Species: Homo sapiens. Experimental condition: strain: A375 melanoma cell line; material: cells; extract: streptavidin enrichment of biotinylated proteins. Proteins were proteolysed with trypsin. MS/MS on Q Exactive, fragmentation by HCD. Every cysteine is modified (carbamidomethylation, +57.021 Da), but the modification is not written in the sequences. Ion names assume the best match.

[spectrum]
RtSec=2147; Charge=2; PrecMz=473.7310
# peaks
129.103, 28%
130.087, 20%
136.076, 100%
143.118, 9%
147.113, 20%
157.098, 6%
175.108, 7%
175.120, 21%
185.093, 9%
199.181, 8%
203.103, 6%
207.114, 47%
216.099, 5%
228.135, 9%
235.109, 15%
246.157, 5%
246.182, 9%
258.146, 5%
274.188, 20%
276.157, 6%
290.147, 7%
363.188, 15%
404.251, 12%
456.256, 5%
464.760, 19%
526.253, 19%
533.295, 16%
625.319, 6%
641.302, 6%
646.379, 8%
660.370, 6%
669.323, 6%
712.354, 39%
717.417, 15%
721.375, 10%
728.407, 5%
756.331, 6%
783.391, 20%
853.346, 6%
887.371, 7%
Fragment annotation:
y1-H2O: 129.103
y1-NH3: 130.087
Imm-Y: 136.076
y1: 147.113
b2: 258.146
y2: 276.157
Proposed peptide: KESYYEK (moderate, 70%)